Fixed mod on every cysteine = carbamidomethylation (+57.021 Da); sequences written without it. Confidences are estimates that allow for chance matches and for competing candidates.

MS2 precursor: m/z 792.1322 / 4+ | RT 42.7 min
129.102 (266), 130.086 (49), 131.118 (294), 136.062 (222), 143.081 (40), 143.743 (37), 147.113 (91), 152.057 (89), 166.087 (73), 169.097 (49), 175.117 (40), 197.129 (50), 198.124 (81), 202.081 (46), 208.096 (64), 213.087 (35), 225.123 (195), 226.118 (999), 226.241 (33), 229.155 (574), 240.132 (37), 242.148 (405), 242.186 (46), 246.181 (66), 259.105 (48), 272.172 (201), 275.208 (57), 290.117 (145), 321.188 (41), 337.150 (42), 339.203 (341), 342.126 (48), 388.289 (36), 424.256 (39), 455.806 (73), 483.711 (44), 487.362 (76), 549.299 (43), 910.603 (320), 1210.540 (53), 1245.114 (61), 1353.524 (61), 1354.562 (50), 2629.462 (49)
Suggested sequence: IQPQLPDEDGNHS(+79.97)DKEDEQPQVVVLKK
Estimated confidence: fairly high
Modifications: phosphorylation on S13 | Chemical formula: C132H214N37O51P | Theoretical neutral mass: 3164.5027 Da | Precursor mass error: -0.9 ppm | Explained intensity: 36% | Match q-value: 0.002 | Source protein: Uncharacterized protein KIAA1143 homolog (Q8K039) | Residues: 38-64 | Measured neutral mass: 3164.500 Da
Peak labels:
129.102  y(1)-H2O
130.086  y(1)-NH3
147.113  y(1)
225.123  b(2)-NH3
242.148  b(2)
275.208  y(2)
321.188  b(3)-H2O
339.203  b(3)
342.126  internal-PDE
388.289  y(3)
424.256  internal-PQVV
455.806  y(8)²⁺
487.362  y(4)
910.603  y(8)

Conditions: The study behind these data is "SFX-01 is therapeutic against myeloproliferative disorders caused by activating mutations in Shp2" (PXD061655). The sample analysed here came from Mus musculus. Proteins were cut into peptides with trypsin. Spectra from Q Exactive.